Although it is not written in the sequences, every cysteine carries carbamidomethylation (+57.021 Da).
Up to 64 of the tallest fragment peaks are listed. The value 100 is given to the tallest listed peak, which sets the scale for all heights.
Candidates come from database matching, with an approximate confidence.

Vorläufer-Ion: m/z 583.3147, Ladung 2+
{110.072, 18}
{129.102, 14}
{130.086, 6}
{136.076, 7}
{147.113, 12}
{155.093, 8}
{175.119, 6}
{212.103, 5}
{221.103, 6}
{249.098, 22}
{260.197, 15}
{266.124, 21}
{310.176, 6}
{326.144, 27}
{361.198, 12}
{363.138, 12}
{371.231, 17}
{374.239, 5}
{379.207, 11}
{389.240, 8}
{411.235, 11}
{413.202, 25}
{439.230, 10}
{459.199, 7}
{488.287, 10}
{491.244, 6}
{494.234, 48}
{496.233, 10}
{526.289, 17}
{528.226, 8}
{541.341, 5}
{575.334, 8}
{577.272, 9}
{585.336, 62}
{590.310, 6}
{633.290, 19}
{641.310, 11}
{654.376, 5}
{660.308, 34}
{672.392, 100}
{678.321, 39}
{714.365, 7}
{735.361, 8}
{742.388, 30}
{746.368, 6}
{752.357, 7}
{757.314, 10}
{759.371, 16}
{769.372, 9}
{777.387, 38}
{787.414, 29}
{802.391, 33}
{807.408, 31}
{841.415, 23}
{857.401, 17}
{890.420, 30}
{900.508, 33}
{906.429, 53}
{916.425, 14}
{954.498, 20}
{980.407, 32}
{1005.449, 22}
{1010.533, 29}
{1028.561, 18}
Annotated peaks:
mz,ion
147.113,y1 +K
260.197,y2 +L
389.240,y3 +E
575.334,y5 +SV
672.392,y6 +P
787.414,y7 +D
900.508,y8 +I
1028.561,y9 +Q
266.124,b2 +HQ
379.207,b3 +I
494.234,b4 +D
678.321,b6 +PS
777.387,b7 +V
906.429,b8 +E
129.102,y1-H2O
130.086,y1-NH3
371.231,y3-H2O
654.376,y6-H2O
249.098,b2-NH3
361.198,b3-H2O
660.308,b6-H2O
759.371,b7-H2O
413.202,int. IDPS
526.289,int. PSVEL
110.072,immonium H
Interpretation: HQIDPSVELK [firm, 99%]
Elemental formula: C51H84N14O17 | Calculated monoisotopic mass: 1164.6139 Da | Error: +0.8 ppm | Explained intensity: 52% | Bond coverage: 9 of 9 | Protein match: 50S ribosomal protein L17 (PPAR00522_LOCUS12976, A0A7S0V9G9) | Position in protein: 155-164

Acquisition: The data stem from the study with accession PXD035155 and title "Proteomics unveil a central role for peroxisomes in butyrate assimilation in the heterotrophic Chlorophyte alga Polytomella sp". Sample from Polytomella sp. SAG 198.80. The proteins were cleaved with trypsin. Data were collected on Q Exactive HF.